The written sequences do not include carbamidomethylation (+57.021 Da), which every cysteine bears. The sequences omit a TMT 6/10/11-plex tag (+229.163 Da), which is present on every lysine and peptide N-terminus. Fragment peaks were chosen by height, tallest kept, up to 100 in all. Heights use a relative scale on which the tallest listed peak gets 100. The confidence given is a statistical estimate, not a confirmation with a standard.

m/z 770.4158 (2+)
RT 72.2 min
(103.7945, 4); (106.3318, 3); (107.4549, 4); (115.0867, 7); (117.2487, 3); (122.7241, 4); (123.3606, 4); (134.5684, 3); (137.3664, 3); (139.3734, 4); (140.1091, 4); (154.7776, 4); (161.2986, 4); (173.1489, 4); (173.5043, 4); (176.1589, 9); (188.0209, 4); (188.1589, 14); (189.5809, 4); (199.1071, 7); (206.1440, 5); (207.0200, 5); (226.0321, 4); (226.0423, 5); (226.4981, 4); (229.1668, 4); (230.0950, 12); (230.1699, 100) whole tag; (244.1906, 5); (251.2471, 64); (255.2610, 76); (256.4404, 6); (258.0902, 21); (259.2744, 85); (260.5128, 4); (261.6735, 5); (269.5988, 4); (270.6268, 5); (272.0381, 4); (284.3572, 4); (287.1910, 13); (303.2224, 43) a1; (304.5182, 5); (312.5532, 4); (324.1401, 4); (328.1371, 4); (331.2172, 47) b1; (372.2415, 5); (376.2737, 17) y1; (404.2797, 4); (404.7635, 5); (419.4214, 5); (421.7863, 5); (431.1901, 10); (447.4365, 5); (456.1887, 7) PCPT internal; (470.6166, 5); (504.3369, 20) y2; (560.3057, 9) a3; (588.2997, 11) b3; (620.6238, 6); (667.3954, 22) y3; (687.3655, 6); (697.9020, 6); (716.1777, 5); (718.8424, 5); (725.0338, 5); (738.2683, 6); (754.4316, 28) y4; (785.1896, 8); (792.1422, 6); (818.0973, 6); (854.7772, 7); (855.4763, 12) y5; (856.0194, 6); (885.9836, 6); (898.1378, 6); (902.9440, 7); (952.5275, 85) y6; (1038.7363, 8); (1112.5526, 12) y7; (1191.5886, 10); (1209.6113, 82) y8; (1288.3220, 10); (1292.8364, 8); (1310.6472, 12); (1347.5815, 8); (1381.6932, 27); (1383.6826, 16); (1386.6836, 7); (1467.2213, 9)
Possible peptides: {"TPCPTSYQK": "99%"}
Modifications: only the fixed ones
Calculated mass: 1538.8169 Da
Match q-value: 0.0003
Species: Mytilus galloprovincialis
Neutral mass: 1538.817 Da

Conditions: Species sampled: Mytilus galloprovincialis. Recorded for this sample: run type: fraction series; material: gills; mixed conditions: control, solvent control (acetone) and TDCPP 10 µg/L at 7 and 28 days; extract: high pH reversed-phase peptide fraction; fraction: fraction 5. Protein cleavage by trypsin. For these measurements the instrument was LTQ Orbitrap Elite.